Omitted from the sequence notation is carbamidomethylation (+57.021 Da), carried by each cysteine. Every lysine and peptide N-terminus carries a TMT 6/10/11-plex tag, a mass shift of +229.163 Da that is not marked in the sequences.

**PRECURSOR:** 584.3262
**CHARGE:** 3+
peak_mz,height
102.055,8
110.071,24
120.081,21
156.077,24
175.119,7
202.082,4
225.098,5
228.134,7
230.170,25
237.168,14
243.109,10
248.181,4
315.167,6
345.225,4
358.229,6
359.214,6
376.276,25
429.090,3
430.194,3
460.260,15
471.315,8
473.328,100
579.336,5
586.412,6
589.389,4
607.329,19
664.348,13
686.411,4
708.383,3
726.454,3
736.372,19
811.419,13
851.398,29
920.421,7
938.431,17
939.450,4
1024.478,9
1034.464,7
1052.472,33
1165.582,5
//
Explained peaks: y1 +K (376.28); y2 +P (473.33); y2(2+) (237.17); y3 +L (586.41); b1 +E (359.21); b2 +T (460.26); b3 +F (607.33); b4 +E (736.37); b5 +D (851.40); b6 +S (938.43); b7 +N (1052.47); b6-18 (920.42); b7-18 (1034.46); a3 (579.34); a7 (1024.48); int SN (202.08); int NL (228.13); int SNL (315.17); int DSNL (430.19); immonium E (102.06); immonium F (120.08); whole tag (230.17)
Top hit: ETFEDSNLLPK
Match confidence: 0.99
Mods: only the fixed ones
Calculated mass: 1749.9555 Da
Mass error: +0.7 ppm
Bonds covered: 10 of 10
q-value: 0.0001
Taxon: Rattus norvegicus
Residues whose order the peaks leave open: none

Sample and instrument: The specimen is from Rattus norvegicus. The study asks how glucose stimulation changes protein phosphorylation and kinase activity over time in insulin-secreting rat beta-cells. INS-1E cells were exposed to high glucose (16.7 mM) or kept at low glucose (2.5 mM) for 5, 30 and 60 min. Samples were TMT10plex-multiplexed, so each run holds several conditions, and both phospho-enriched and non-enriched fractions were analysed. Sample conditions: strain: INS-1E; material: cell lysate; medium: Krebs-Ringer bicarbonate HEPES buffer; multiplexed conditions: high glucose 16.7 mM and low glucose 2.5 mM at 5, 30 and 60 min. Digestion enzyme: trypsin. The mass spectrometer was LTQ Orbitrap Elite.